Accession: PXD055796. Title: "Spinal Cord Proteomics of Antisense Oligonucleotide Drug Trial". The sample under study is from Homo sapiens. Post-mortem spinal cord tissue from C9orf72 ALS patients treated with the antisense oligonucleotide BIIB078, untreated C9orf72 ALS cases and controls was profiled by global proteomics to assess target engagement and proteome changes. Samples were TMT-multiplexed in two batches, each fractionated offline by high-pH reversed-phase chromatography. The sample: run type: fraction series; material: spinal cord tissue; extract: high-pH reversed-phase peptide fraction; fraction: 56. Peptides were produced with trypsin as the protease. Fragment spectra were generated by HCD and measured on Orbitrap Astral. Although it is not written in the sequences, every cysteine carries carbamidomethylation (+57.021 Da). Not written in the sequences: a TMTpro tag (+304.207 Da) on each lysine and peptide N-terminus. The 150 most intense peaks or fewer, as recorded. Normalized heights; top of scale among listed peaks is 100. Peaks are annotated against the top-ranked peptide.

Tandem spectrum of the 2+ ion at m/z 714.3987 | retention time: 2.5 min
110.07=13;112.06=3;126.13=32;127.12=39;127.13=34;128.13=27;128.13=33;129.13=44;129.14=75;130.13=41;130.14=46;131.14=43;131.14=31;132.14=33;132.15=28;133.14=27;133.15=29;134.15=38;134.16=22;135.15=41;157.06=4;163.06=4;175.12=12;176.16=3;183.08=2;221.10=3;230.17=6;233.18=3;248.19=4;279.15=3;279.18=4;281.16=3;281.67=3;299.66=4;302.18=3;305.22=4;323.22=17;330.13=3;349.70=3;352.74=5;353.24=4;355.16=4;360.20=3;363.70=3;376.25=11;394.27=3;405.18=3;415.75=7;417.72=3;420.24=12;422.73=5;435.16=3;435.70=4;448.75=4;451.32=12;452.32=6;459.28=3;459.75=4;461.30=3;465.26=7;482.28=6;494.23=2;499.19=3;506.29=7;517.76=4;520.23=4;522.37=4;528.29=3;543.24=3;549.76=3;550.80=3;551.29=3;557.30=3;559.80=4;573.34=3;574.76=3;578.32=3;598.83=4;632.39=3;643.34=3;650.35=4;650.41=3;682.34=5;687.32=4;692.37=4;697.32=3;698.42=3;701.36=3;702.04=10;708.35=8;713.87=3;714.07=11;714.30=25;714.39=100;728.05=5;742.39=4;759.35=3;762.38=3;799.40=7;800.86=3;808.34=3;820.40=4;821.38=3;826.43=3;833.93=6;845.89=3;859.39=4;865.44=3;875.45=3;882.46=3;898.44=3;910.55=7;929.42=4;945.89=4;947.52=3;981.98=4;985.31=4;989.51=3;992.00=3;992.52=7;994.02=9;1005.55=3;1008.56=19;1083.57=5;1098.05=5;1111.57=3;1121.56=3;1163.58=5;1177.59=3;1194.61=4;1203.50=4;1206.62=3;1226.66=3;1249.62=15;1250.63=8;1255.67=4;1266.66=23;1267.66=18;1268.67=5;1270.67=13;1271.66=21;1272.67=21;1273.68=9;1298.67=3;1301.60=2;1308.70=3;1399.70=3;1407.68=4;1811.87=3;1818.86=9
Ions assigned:
* 714.39 = p++
* 129.14 = tag reporter
* 130.14 = tag reporter
* 129.13 = tag reporter
* 131.14 = tag reporter
* 135.15 = tag reporter
* 130.13 = tag reporter
* 127.12 = tag reporter
* 134.15 = tag reporter
* 127.13 = tag reporter
* 132.14 = tag reporter
* 128.13 = tag reporter
* 126.13 = tag reporter
* 131.14 = tag reporter
* 133.15 = tag reporter
* 132.15 = tag reporter
* 128.13 = tag reporter
* 133.14 = tag reporter
* 134.16 = tag reporter
* 1008.56 = y9
* 110.07 = imm. H
* 420.24 = b1
* 175.12 = y1
* 465.26 = y4-NH3
* 482.28 = y4
* 1083.57 = b7
* 598.83 = b8++
* 305.22 = intact tag
* 632.39 = b3
Rank 1: DLVQGEHLGR
Conf.: 0.90
Modifications: only the fixed ones
Calculated mass: 1426.7853 Da
Precursor error: -1.7 ppm
Explained intensity: 58%
Protein: Tyrosine-protein kinase JAK1 (JAK1, P23458)
Position in protein: 582-591